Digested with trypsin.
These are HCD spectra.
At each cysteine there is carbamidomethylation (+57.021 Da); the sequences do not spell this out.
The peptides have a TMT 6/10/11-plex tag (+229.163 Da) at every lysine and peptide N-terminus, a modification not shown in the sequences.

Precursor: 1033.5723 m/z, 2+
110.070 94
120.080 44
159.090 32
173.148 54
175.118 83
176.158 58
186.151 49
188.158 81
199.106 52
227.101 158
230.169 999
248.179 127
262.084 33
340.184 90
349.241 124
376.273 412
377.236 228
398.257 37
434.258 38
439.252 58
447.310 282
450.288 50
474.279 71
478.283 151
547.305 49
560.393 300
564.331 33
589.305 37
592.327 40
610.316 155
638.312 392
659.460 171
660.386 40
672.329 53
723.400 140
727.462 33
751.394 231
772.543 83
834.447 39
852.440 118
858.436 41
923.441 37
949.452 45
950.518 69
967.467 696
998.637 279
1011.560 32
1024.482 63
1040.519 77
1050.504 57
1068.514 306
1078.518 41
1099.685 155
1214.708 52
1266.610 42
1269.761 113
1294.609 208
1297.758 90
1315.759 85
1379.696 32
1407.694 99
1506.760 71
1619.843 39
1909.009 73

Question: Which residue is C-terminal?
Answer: The residue is lysine (K).

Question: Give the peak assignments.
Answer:
230.17 cleaved tag
967.47 b6
376.27 y1
638.31 b3
1068.51 b7
560.39 y3
447.31 y2
998.64 y7
751.39 b4
377.24 b1
1294.61 b9
659.46 y4
227.10 PE internal
1099.69 y8
610.32 a3
478.28 b2
723.40 a4
349.24 a1
852.44 b5
1407.69 b10
1297.76 y10-H2O
340.18 PEI internal
1315.76 y10
772.54 y5
1040.52 a7
1506.76 b11
439.25 PEIV internal
1050.50 b7-H2O
199.11 TP internal
1214.71 y9
450.29 a2
949.45 b6-H2O
120.08 imm. F
1266.61 a9
1619.84 b12
262.08 TC internal
1379.70 a10

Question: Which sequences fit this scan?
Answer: FTCITDTPEIVLAK
Estimated probability: 0.99
Close rivals: none in contention

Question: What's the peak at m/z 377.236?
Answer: It is b1 at m/z 377.236: the first residue (F), charge 1+.

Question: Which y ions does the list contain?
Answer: y1, y2, y3, y4, y5, y7, y8, y9 and y10.

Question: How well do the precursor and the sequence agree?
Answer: The mass error is -11.3 ppm, as the calculated m/z is 1033.5840.

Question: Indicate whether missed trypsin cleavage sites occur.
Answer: None were missed.